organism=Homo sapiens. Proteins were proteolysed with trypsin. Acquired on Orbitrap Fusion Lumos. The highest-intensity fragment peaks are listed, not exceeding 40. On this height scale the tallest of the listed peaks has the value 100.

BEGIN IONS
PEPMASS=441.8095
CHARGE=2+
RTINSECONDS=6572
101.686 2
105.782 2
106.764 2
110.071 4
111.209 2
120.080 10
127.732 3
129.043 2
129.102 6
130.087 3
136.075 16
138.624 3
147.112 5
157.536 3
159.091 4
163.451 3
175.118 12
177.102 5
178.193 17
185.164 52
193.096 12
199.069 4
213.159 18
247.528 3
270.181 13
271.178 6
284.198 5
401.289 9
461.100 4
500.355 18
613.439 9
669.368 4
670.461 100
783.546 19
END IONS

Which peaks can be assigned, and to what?
175.12: y1
401.29: y3
500.36: y4
613.44: y5
670.46: y6
783.55: y7
213.16: b2
270.18: b3
271.18: y2-NH3
185.16: a2
284.20: LGL internal

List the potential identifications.
VLGLVLLR
Confidence in the match: secure

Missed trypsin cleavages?
None.

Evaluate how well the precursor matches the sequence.
Expected m/z 441.8104; deviation -2.0 ppm.

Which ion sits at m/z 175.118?
The peak at m/z 175.118 is the ion y1, which here means the last residue (R), charge 1+.

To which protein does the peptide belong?
Small nuclear ribonucleoprotein-associated proteins B and B' (SNRPB, P14678), residues 66 to 73; it is shared, with other genes numbering 2.